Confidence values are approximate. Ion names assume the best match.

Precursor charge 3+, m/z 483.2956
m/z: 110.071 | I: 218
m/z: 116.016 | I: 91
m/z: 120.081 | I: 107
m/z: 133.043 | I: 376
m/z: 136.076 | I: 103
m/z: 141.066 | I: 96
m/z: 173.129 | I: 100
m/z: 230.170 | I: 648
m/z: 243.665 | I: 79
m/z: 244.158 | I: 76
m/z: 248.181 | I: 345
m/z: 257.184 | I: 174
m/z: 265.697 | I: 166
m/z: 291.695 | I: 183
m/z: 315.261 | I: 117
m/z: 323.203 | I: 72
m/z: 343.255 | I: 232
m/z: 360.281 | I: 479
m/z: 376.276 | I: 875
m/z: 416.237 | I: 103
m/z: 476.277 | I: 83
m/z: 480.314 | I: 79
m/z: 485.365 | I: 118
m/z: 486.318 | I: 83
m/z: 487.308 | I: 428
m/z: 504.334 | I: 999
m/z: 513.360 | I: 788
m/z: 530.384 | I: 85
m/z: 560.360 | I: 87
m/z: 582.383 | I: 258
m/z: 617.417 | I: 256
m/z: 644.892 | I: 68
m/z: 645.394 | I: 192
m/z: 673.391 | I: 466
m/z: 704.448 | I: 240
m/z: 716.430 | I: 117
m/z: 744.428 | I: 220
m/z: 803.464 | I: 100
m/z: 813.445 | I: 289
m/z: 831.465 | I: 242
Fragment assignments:
y2 504.334
y1 376.276
b2 513.360
intact tag 230.170
b3 673.391
y2-NH3 487.308
imm. C(cam) 133.043
b2-H2O^2+ 248.181
b5-H2O 813.445
y3 617.417
b5 831.465
y4 704.448
b1 343.255
b4 744.428
a3 645.394
b2^2+ 257.184
a2 485.365
a1 315.261
a4 716.430
b5^2+ 416.237
a5 803.464
y2-NH3^2+ 244.158
Candidate: (tmt)-LK(ac)C(cam)ASLQK(tmt) (90%)
Modifications: a TMT 6/10/11-plex tag on the N-terminus, acetylation on K2, carbamidomethylation on C3 and a TMT 6/10/11-plex tag on K8
Monoisotopic mass: 1446.8634 Da
Observed mass: 1446.865 Da
Residues the ladder does not order: none

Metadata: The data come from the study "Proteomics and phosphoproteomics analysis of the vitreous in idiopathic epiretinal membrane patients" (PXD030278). Organism of origin: Homo sapiens. Sample conditions: material: vitreous humor. The protease here was trypsin. Mass spectrometer: Orbitrap Exploris 480. Fragmentation method: HCD.